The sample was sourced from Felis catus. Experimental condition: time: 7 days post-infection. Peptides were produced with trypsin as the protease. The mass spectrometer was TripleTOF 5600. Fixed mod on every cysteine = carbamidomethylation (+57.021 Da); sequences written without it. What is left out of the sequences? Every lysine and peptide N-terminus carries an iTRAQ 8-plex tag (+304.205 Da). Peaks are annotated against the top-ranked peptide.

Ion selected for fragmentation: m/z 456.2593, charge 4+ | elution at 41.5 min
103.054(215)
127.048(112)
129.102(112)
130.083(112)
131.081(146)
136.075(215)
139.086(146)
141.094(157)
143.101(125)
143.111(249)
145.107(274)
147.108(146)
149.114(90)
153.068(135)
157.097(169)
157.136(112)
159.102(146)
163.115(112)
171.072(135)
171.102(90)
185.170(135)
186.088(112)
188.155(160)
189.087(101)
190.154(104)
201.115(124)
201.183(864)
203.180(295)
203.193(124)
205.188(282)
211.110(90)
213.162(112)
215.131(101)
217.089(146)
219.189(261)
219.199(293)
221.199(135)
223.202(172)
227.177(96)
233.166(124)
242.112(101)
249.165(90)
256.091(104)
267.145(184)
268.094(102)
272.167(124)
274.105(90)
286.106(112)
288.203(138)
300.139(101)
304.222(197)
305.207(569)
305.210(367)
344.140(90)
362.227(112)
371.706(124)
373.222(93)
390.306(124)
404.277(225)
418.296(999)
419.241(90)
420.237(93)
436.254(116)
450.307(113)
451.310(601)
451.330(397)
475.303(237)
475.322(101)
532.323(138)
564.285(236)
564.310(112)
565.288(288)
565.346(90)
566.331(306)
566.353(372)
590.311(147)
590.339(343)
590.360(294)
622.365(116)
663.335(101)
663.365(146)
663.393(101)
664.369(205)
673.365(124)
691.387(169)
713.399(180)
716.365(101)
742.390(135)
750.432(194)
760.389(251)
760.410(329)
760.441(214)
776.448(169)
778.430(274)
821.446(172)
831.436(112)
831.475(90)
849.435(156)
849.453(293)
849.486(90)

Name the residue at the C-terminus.
Lysine, i.e. K.

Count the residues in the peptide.
Residue count: 11.

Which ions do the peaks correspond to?
- y1, 451.310
- y2, 566.353
- y7++, 566.331
- b1, 418.296
- b2, 475.322
- b3, 590.339
- b4, 691.387
- b5, 778.430
- b6, 849.453
- b5-H2O, 760.410
- b6-H2O, 831.436
- a1, 390.306
- a4, 663.393
- a5, 750.432
- internal GDT-H2O, 256.091
- internal GDT, 274.105
- whole tag, 305.210

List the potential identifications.
LGDTSAIFFDK
Certainty: 99%